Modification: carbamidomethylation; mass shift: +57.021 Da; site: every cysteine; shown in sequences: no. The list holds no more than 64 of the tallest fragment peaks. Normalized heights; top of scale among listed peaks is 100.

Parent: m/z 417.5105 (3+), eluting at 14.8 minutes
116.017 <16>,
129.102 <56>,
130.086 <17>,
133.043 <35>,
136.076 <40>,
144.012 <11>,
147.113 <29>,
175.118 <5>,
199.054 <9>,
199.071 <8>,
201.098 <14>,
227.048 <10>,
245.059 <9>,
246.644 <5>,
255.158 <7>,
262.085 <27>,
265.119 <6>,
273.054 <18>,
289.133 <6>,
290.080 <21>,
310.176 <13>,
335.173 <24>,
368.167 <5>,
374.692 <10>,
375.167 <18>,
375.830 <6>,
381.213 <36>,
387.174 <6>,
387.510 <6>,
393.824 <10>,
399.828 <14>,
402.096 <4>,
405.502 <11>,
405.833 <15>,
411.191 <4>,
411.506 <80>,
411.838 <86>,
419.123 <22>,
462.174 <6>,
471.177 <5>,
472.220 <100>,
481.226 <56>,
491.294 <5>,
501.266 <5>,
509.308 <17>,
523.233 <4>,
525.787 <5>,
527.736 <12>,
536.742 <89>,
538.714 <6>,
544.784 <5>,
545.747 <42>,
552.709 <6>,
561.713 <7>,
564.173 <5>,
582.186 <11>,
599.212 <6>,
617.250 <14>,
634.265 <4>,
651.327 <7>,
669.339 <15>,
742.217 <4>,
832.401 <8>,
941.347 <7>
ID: CEEYCKAYK
Chance of being right: 99%
Alternative assignments: none in contention
Formula: C53H79N13O18S2 | Calculated monoisotopic mass: 1249.5107 Da | Precursor mass error: -0.9 ppm | Bond coverage: 8 of 8 | Measured neutral mass: 1249.510 Da | Order not shown by the fragments: none
Identified fragments:
  472.220 y7-H2O++
  536.742 y8-H2O++
  411.838 p-NH3+++
  411.506 p-H2O+++
  129.102 y1-H2O+
  481.226 y7++
  545.747 y8++
  136.076 immonium Y
  381.213 y3+
  133.043 a1+
  147.113 y1+
  262.085 a2+
  335.173 y5++
  419.123 b3+
  290.080 b2+
  509.308 y4+
  130.086 y1-NH3+
  669.339 y5+
  310.176 y2+
  582.186 b4+
  832.401 y6+
  941.347 b7+
  255.158 y4++
  289.133 internal-CK
  552.709 b8++
  462.174 b7-H2O++
  564.173 b4-H2O+
  471.177 b7++
  246.644 y4-NH3++
  491.294 y4-H2O+
  523.233 internal-YCKA
  742.217 b5+

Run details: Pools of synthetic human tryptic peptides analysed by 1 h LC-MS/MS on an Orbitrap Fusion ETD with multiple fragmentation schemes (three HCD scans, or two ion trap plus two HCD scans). Conditions of this sample: run type: standard. How were the ions fragmented? By HCD. These are synthetic peptides, not a digest.